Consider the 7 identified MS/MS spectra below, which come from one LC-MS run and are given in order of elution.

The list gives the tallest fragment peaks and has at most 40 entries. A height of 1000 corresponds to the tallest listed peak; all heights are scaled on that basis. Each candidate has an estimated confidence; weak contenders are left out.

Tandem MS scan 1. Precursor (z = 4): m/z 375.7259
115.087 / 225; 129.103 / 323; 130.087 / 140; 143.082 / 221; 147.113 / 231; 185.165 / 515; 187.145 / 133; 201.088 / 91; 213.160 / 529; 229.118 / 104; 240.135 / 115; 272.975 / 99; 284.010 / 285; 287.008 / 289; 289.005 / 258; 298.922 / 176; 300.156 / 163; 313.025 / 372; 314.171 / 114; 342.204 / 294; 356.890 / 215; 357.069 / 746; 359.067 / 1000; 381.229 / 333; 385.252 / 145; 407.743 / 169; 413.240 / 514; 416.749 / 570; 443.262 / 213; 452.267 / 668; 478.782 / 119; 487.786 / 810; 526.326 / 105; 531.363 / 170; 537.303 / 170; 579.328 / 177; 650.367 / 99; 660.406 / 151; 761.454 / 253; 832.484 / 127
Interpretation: LVEALAAATEKQKK
Reliability: very strong
Peaks accounted for: 147.113 (y1), 531.363 (y4), 660.406 (y5), 761.454 (y6), 381.229 (y6^2+), 832.484 (y7), 416.749 (y7^2+), 452.267 (y8^2+), 487.786 (y9^2+), 213.160 (b2), 342.204 (b3), 413.240 (b4), 526.326 (b5), 129.103 (y1-18), 130.087 (y1-17), 407.743 (y7-18^2+), 443.262 (y8-18^2+), 478.782 (y9-18^2+), 185.165 (a2), 115.087 (AA-28 internal), 143.082 (AA internal), 201.088 (EA internal), 229.118 (VE internal), 300.156 (VEA internal), 314.171 (EAL internal)

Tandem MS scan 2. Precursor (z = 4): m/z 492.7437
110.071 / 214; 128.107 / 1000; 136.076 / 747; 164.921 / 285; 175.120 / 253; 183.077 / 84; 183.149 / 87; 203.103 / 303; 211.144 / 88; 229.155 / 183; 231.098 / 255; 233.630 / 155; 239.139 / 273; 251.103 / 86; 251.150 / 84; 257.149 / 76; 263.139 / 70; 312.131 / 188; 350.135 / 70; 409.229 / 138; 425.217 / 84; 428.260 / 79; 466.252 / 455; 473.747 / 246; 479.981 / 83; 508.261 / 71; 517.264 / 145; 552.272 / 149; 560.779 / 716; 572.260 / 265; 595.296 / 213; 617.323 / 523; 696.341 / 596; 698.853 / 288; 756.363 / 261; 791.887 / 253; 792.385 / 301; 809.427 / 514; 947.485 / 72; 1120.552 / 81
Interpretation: (+42.01)-LTEADYLSSHLTEGPHR
Reliability: very strong
Peaks accounted for: 175.120 (y1), 409.229 (y3), 466.252 (y4), 233.630 (y4^2+), 595.296 (y5), 696.341 (y6), 809.427 (y7), 473.747 (y8^2+), 517.264 (y9^2+), 1120.552 (y10), 560.779 (y10^2+), 617.323 (y11^2+), 698.853 (y12^2+), 756.363 (y13^2+), 791.887 (y14^2+), 257.149 (b2), 572.260 (b5), 508.261 (y9-18^2+), 552.272 (y10-17^2+), 239.139 (b2-18), 128.107 (a1), 229.155 (a2), 203.103 (TE-28 internal), 231.098 (TE internal), 251.150 (HL internal), 312.131 (SSH internal), 350.135 (ADY internal), 425.217 (LSSH internal), 110.071 (imm H), 136.076 (imm Y), 792.385 (y14^2+ isotope)

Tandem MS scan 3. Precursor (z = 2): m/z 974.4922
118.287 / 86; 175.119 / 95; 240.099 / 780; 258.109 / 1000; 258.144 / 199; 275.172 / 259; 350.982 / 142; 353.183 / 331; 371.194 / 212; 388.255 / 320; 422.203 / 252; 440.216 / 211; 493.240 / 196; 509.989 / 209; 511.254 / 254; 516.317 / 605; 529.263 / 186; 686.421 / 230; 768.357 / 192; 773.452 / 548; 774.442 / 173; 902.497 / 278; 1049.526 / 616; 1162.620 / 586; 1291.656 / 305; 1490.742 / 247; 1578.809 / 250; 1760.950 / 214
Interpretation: EQLSAQELM(+15.99)ESGLQIQK
Reliability: very strong
Peaks accounted for: 275.172 (y2), 388.255 (y3), 516.317 (y4), 686.421 (y6), 773.452 (y7), 902.497 (y8), 1049.526 (y9), 1162.620 (y10), 1291.656 (y11), 1490.742 (y13), 258.109 (b2), 371.194 (b3), 529.263 (b5), 258.144 (y2-17), 240.099 (b2-18), 353.183 (b3-18), 440.216 (b4-18), 511.254 (b5-18), 768.357 (b7-18)

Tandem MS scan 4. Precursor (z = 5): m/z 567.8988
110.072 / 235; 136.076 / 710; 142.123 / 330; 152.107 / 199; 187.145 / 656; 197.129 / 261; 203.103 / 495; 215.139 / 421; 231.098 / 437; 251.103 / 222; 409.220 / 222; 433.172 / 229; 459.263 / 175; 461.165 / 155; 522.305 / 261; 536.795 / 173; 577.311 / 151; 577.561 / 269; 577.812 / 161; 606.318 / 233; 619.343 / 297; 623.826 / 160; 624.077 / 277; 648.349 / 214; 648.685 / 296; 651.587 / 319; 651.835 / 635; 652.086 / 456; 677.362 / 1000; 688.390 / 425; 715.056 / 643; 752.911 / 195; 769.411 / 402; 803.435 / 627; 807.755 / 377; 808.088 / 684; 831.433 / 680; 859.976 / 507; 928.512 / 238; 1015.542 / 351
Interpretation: LTEADYLSSHLTEGPHRVVAHLYAR
Reliability: very strong
Peaks accounted for: 409.220 (y3), 522.305 (y4), 688.390 (y12^2+), 459.263 (y12^3+), 752.911 (y13^2+), 803.435 (y14^2+), 859.976 (y15^2+), 928.512 (y16^2+), 619.343 (y16^3+), 648.349 (y17^3+), 1015.542 (y18^2+), 677.362 (y18^3+), 715.056 (y19^3+), 769.411 (y20^3+), 807.755 (y21^3+), 831.433 (y22^3+), 215.139 (b2), 197.129 (b2-18), 187.145 (a2), 203.103 (TE-28 internal), 231.098 (TE internal), 110.072 (imm H), 136.076 (imm Y), 648.685 (y17^3+ isotope), 808.088 (y21^3+ isotope)

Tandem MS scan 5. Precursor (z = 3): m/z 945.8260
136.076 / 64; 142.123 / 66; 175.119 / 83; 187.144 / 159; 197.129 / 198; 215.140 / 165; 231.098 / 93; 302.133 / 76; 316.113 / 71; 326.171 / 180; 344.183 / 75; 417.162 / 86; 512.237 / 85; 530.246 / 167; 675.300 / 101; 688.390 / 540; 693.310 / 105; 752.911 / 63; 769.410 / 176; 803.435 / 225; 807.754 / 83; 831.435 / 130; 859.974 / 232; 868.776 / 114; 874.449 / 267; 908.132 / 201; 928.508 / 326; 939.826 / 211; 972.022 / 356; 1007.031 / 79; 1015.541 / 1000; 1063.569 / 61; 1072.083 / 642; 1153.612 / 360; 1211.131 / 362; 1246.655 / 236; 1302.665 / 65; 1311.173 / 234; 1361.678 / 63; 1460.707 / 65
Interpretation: LTEADYLSSHLTEGPHRVVAHLYAR
Reliability: very strong
Peaks accounted for: 175.119 (y1), 688.390 (y12^2+), 752.911 (y13^2+), 803.435 (y14^2+), 859.974 (y15^2+), 928.508 (y16^2+), 972.022 (y17^2+), 1015.541 (y18^2+), 1072.083 (y19^2+), 1153.612 (y20^2+), 1211.131 (y21^2+), 1246.655 (y22^2+), 831.435 (y22^3+), 1311.173 (y23^2+), 874.449 (y23^3+), 908.132 (y24^3+), 215.140 (b2), 344.183 (b3), 530.246 (b5), 693.310 (b6), 1007.031 (y18-17^2+), 1063.569 (y19-17^2+), 1302.665 (y23-17^2+), 197.129 (b2-18), 326.171 (b3-18), 512.237 (b5-18), 675.300 (b6-18), 187.144 (a2), 939.826 (p-18^3+), 231.098 (TE internal), 302.133 (TEA internal), 316.113 (EAD internal), 417.162 (TEAD internal), 136.076 (imm Y)

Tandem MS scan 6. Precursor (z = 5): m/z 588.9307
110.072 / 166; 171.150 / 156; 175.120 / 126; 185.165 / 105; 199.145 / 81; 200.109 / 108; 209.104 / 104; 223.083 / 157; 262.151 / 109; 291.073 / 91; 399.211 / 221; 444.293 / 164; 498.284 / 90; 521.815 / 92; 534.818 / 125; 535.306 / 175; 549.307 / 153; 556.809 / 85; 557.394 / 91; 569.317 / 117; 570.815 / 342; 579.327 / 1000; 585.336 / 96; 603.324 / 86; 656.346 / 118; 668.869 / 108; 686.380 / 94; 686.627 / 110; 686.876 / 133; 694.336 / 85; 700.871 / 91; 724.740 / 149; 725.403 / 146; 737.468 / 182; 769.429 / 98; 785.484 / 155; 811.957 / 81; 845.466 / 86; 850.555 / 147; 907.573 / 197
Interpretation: VVAHLYARQLTLEQLHAVEISAVHSR
Reliability: strong
Peaks accounted for: 175.120 (y1), 262.151 (y2), 399.211 (y3), 200.109 (y3^2+), 498.284 (y4), 569.317 (y5), 656.346 (y6), 769.429 (y7), 603.324 (y11^2+), 845.466 (y22^3+), 549.307 (y24^5+), 199.145 (b2), 811.957 (b14^2+), 579.327 (b15^3+), 724.740 (b19^3+), 171.150 (a2), 585.336 (p-18^5+), 209.104 (AH internal), 110.072 (imm H)

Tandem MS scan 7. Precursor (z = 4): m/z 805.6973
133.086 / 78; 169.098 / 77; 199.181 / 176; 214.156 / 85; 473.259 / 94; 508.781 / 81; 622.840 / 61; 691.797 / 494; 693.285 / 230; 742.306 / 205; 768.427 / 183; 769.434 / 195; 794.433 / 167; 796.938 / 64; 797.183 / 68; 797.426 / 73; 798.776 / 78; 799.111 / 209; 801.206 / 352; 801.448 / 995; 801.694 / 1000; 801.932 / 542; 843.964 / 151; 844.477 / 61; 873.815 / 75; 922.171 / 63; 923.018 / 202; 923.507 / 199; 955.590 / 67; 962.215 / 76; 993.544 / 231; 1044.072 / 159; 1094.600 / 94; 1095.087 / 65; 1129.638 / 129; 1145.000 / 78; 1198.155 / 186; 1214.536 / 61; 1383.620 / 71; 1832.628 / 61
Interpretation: QLTLEQLHAVEISAVHSRDHGLEVLGLVR
Reliability: strong
Peaks accounted for: 955.590 (y9), 794.433 (y14^2+), 843.964 (y15^2+), 923.018 (y17^2+), 1044.072 (y19^2+), 798.776 (y22^3+), 922.171 (y25^3+), 993.544 (y27^3+), 473.259 (b8-18^2+), 508.781 (b9-18^2+), 622.840 (b11-18^2+), 214.156 (a2), 801.206 (p-18^4+), 801.448 (p-17^4+), 799.111 (y22^3+ isotope), 801.694 (p-17^4+ isotope)

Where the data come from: Origin (species): Homo sapiens. Enzyme: trypsin. Fragmentation used: HCD.